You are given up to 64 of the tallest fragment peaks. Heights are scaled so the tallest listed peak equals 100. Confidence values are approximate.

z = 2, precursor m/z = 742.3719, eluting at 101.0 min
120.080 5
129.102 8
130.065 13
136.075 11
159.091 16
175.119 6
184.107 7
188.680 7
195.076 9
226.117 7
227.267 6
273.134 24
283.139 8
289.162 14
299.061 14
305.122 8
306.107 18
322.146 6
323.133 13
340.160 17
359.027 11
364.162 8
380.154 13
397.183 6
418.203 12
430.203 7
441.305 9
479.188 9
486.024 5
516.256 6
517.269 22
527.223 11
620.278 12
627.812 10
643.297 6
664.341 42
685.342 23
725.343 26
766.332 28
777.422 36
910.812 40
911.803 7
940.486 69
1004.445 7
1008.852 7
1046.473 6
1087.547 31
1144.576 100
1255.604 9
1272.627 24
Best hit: NPQGFYLFVEGGR 99%
Modified residues: none
Elemental formula: C69H98N18O19
Error: +2.5 ppm
Bond coverage: 11 of 12
Order taken from the database: none
Fragment annotation: y10 = 1144.58, y8 = 940.49, y6 = 664.34, y7 = 777.42, y9 = 1087.55, y11 = 1272.63, y12 2+ = 685.34, y5 = 517.27, b3 = 340.16, y3 = 289.16, b4-NH3 = 380.15, b3-NH3 = 323.13, y4 = 418.20, Imm-Y = 136.08, b5-NH3 = 527.22, y11-H2O 2+ = 627.81, b2-NH3 = 195.08, y11-NH3 = 1255.60, internal PQG = 283.14, internal PQ = 226.12, a2 = 184.11, b3-H2O = 322.15, b4 = 397.18, y1 = 175.12, Imm-F = 120.08

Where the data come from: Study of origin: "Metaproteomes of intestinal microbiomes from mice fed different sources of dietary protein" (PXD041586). Sample conditions: strain: C57BL/6J; material: feces; treatment: 20% casein protein diet. The protein sample was treated with trypsin for digestion. Spectra were acquired by HCD fragmentation; the instrument was Q Exactive HF.